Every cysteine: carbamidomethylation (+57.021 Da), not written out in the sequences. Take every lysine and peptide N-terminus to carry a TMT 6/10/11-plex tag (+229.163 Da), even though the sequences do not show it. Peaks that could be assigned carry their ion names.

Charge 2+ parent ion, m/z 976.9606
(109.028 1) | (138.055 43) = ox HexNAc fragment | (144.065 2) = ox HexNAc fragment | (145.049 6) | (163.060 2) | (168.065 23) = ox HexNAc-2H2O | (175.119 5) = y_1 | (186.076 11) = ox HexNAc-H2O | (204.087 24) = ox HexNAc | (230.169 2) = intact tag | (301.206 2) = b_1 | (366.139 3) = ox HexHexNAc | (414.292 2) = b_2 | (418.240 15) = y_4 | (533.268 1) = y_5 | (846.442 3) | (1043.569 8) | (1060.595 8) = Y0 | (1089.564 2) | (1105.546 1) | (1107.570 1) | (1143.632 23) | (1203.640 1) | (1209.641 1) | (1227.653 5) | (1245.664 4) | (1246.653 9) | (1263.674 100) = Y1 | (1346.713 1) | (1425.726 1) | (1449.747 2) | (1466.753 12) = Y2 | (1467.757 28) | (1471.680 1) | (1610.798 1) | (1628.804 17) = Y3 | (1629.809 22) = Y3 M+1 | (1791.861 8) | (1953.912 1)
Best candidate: AIN(HexNAc2Hex3)DTAAR
Match probability: 0.90
Formula: C75[13C]4H134N15[15N]O40
Theoretical neutral mass: 1951.9048 Da
Matched intensity: 72%
Bonds covered: 5 of 7
Organism: Homo sapiens

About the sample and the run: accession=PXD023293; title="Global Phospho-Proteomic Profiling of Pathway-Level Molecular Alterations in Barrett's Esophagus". In terms of species, the sample is from Homo sapiens. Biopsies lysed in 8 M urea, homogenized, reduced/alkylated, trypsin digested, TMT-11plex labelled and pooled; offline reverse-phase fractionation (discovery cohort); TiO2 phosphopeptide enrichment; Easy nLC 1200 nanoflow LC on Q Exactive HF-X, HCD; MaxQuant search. Conditions of this sample: material: esophageal biopsy; multiplexed: Barrett's esophagus, paired adjacent normal and non-Barrett's control biopsies. The proteins had been digested by trypsin. MS used: Q Exactive HF-X. Fragment peaks have been charge-reduced to 1+ wherever their charge could be determined.